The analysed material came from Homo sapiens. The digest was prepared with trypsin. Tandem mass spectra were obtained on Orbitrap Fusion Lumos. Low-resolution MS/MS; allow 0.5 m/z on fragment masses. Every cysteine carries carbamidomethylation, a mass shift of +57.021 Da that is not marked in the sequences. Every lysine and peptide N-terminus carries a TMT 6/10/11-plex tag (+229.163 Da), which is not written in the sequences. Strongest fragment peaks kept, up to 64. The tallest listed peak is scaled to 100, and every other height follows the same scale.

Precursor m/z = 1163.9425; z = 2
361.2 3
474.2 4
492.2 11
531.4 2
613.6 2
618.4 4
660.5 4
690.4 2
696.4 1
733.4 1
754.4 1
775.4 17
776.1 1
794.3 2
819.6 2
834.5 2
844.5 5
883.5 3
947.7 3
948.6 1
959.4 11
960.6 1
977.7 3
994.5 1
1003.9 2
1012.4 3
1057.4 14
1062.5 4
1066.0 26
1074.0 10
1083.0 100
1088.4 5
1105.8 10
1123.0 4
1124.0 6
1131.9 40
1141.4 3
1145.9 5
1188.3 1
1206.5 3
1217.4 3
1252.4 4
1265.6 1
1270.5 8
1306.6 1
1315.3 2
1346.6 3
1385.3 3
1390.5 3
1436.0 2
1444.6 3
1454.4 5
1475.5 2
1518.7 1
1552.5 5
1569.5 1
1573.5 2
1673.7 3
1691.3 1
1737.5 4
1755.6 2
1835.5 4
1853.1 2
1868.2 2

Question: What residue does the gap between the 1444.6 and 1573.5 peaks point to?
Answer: That is a gap of 128.9, so it matches glutamate (E) (residue mass 129.0).

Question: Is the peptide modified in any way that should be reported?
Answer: Yes. Mods: phosphorylation on S6 and oxidation on M12.

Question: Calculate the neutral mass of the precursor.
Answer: That works out to 2325.870 Da: (m/z − 1.00728) × 2.

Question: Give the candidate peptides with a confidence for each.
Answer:
1. MLGEDS[Phospho]DEEEEM[Oxidation]DTSER (secure, 99%)

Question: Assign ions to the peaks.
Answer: y4 492.2 | y7 883.5 | y8 1012.4 | y9 1141.4 | y10 1270.5 | y11 1385.3 | y12 1552.5 | b1 361.2 | b4 660.5 | b5 775.4 | b7 1057.4 | b10 1444.6 | b11 1573.5 | y10-H2O 1252.4 | y12-H3PO4 1454.4 | y13-H3PO4 1569.5 | y15-H3PO4 1755.6 | y15-H2O 1835.5 | b6-H3PO4 844.5 | b7-H3PO4 959.4 | b8-H3PO4 1088.4 | b9-H3PO4 1217.4 | b10-H3PO4 1346.6 | b11-H3PO4 1475.5 | b7-H3PO4 isotope 960.6

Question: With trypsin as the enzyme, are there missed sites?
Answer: There are none.

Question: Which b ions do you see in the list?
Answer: b1, b4, b5, b7, b10 and b11.

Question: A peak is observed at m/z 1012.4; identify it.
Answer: The m/z 1012.4 peak is y8, meaning the last 8 residues (EEMDTSER), charge 1+.

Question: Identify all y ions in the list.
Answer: y4, y7, y8, y9, y10, y11 and y12.